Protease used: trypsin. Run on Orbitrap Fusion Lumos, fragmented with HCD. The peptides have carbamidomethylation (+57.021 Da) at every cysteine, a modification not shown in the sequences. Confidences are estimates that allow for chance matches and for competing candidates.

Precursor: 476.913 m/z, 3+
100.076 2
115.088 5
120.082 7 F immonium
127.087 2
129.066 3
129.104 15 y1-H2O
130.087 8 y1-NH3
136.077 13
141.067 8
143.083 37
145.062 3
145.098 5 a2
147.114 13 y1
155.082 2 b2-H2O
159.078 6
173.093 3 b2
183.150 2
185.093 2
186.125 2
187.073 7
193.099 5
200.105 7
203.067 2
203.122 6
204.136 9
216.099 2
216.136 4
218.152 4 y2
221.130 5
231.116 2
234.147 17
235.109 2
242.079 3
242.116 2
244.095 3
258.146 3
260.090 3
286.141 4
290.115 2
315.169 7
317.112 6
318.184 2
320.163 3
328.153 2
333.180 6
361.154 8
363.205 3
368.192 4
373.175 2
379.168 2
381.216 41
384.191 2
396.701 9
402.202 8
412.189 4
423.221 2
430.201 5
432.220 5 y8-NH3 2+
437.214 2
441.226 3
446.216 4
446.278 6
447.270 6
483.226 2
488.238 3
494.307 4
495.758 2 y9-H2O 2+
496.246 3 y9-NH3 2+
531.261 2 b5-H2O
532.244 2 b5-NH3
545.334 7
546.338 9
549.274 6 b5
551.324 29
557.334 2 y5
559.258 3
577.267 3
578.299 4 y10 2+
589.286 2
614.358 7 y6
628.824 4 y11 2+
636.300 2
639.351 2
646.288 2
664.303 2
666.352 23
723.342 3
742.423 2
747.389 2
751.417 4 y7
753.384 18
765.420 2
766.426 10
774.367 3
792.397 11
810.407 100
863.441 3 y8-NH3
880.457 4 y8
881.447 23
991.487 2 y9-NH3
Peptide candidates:
* ATTFQEHGPELAK | highly likely
Mods: none | Elemental formula: C63H97N17O21 | Calculated monoisotopic mass: 1427.7045 Da | Share of listed intensity explained: 16% | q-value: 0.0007 | Measured neutral mass: 1427.717 Da | Order taken from the database: A1-T2, F4-Q5, P9-L11
Likely also present: AAGSDGIFSK (2+), giving b2 143.083, b3 200.105, y2 234.147, y3 381.216, y5 551.324, y6 666.352, y7 753.384, y8 810.407, y9 881.447